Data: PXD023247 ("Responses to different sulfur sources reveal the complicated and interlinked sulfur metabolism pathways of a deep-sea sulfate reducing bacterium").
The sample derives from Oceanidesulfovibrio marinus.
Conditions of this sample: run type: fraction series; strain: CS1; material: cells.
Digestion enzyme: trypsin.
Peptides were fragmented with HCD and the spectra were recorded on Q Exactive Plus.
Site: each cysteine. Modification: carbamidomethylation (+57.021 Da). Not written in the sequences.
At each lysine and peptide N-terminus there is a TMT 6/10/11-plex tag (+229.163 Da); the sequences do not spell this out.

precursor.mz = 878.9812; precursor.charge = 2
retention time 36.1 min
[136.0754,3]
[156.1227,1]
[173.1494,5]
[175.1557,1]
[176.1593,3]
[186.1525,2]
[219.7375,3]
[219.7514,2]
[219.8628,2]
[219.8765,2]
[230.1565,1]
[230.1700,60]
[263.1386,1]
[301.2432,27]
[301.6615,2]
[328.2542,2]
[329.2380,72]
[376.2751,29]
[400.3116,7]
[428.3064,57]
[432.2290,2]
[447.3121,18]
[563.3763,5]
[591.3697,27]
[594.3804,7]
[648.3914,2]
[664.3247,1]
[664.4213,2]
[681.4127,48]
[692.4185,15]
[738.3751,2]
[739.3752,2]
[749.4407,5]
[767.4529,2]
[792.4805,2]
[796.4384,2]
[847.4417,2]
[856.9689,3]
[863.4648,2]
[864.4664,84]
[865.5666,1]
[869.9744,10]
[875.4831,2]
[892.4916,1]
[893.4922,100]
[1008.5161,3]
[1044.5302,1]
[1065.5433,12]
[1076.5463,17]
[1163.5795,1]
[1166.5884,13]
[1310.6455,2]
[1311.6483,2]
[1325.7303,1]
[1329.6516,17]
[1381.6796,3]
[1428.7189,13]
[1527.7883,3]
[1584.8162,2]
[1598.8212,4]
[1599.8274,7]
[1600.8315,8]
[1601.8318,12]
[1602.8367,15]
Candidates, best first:
1) VVYTGDPDSFAK - very high
Modifications: only the fixed ones
Molecular formula: C75[13C]8H127N15[15N]2O24
Theoretical neutral mass: 1755.9449 Da
Precursor error: +1.7 ppm
Share of listed intensity explained: 87%
Source protein: 2-amino-3,7-dideoxy-D-threo-hept-6-ulosonate synthase (DQK91_05050, A0A6P1ZKA1)
Protein positions: 178-189
Protein's organism: Oceanidesulfovibrio marinus
Observed mass: 1755.948 Da
Marked peaks:
* 136.0754 = immonium Y
* 230.1700 = whole tag
* 263.1386 = internal VY
* 301.2432 = a1
* 329.2380 = b1
* 376.2751 = y1
* 400.3116 = a2
* 428.3064 = b2
* 447.3121 = y2
* 563.3763 = a3
* 591.3697 = b3
* 594.3804 = y3
* 664.4213 = a4
* 681.4127 = y4
* 692.4185 = b4
* 749.4407 = b5
* 796.4384 = y5
* 864.4664 = b6
* 869.9744 = prec-18^2+
* 875.4831 = y6-18
* 893.4922 = y6
* 1008.5161 = y7
* 1065.5433 = y8
* 1076.5463 = b8
* 1163.5795 = b9
* 1166.5884 = y9
* 1310.6455 = b10
* 1311.6483 = y10-18
* 1329.6516 = y10
* 1381.6796 = b11
* 1428.7189 = y11